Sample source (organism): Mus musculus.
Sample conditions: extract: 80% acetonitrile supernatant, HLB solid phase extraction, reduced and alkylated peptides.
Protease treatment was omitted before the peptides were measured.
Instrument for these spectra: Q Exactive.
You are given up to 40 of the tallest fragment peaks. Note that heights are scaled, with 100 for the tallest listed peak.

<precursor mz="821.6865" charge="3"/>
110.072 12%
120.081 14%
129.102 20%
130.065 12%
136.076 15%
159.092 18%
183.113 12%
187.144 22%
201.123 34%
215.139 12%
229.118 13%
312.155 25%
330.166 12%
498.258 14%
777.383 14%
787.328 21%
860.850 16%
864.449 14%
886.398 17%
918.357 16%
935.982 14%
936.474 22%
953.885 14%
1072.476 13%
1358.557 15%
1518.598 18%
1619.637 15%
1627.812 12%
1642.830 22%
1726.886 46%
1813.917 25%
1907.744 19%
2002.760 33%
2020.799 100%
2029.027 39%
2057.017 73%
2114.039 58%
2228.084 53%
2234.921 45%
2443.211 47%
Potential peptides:
- EVTINADTTC[Carbamidomethyl]GNDWVC[Carbamidomethyl]EHRW, confident, 99%
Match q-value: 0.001
Ions assigned: 110.07 is immonium H | 159.09 is immonium W | 187.14 is internal-TI-CO | 201.12 is a2 | 215.14 is internal-TI | 229.12 is b2 | 312.16 is b3-H2O | 330.17 is b3 | 498.26 is y3 | 787.33 is y5 | 860.85 is y13^2+ | 886.40 is y6 | 918.36 is y14^2+ | 953.89 is y15^2+ | 1072.48 is y7 | 1358.56 is y10 | 1518.60 is y11 | 1619.64 is y12 | 2020.80 is y16 | 2234.92 is y18